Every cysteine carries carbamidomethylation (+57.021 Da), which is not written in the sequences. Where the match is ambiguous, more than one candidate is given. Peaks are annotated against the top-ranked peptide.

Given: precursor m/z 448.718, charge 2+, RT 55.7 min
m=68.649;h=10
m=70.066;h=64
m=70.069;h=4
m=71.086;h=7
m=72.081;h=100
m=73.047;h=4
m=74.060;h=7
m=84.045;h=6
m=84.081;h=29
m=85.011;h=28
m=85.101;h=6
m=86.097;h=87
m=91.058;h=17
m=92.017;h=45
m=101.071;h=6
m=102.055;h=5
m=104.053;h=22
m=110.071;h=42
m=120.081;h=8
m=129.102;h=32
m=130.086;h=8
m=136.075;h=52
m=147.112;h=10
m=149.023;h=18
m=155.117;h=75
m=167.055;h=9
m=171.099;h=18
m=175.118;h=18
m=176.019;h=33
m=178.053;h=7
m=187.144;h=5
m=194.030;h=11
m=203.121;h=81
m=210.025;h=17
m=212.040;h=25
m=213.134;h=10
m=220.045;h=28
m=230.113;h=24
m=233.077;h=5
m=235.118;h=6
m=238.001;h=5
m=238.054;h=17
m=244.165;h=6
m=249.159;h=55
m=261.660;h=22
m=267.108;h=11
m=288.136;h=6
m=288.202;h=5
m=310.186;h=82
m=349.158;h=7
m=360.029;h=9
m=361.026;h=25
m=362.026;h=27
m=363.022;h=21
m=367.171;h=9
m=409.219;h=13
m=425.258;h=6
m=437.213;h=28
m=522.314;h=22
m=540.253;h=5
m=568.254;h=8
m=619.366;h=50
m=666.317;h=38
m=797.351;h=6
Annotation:
- 230.113: y2 +PN
- 367.171: y3 +H
- 666.317: y6 +GIE
- 797.351: y7 +M
- 288.136: b3 +VMG
- 349.158: y3-18
- 203.121: a2
- 437.213: internal-GIEH
- 70.066: P immonium
- 72.081: V immonium
- 84.045: E-18 immonium
- 86.097: L/I immonium
- 102.055: E immonium
- 104.053: M immonium
- 110.071: H immonium
Interpretation: VMGIEHPN
Match probability: 0.60
Alternatives: none of these, probability 0.40
Neutral mass: 895.421 Da

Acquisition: The study's record names Homo sapiens and Mus musculus. Protease used: trypsin. The mass spectrometer was Q Exactive.